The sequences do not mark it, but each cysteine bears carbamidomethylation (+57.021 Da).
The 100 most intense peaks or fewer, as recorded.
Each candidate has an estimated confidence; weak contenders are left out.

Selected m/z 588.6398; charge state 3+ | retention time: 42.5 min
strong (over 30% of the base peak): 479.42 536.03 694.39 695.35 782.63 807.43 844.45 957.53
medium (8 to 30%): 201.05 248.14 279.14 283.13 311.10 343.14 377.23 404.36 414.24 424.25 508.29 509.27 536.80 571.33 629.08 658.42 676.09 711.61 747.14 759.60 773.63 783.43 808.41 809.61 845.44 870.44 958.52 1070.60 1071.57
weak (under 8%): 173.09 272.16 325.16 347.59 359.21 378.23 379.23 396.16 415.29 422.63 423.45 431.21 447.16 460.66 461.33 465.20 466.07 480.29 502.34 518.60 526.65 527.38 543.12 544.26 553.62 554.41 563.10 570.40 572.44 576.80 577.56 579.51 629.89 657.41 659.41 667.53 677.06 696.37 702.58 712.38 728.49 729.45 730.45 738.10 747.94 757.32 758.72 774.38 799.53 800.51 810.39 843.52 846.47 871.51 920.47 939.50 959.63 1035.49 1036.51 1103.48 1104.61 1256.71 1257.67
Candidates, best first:
- SLAAAPFADILWMETK | 99%
Modified residues: none
Precursor mass error: +0.7 ppm
Explained intensity: 68%
Bonds covered: 12 of 15
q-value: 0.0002
Protein: Putative isocitrate lyase subunit B (aceAb, O07717)
Protein's organism: Mycobacterium tuberculosis
Order taken from the database: S1-L2, P6-F7, T15-K16
Fragment matches:
y2: 248.14
y3: 377.23
y4: 508.29
y5: 694.39
y6: 807.43
y6^2+: 404.36
y7: 920.47
y8: 1035.49
y11^2+: 676.09
y12^2+: 711.61
y13^2+: 747.14
y14^2+: 782.63
b2: 201.05
b3: 272.16
b4: 343.14
b5: 414.24
b7: 658.42
b8: 729.45
b9: 844.45
b10: 957.53
b10^2+: 479.42
b11: 1070.60
b11^2+: 536.03
b12: 1256.71
b12^2+: 629.08
y3-18: 359.21
y14-18^2+: 773.63
b4-18: 325.16
b10-18: 939.50
y3 iso1: 378.23
b5 iso1: 415.29
y4 iso1: 509.27
b7 iso1: 659.41
y5 iso1: 695.35
b8 iso1: 730.45
y6 iso1: 808.41
b9 iso1: 845.44
b10 iso1: 958.52
y8 iso1: 1036.51
b11 iso1: 1071.57
b12 iso1: 1257.67

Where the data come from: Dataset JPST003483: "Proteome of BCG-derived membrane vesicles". The sample was obtained from Mycobacterium tuberculosis variant bovis BCG. Protease: trypsin. Spectra from LTQ Orbitrap Velos Pro. Fragment masses are of low resolution, good to about 0.5 m/z.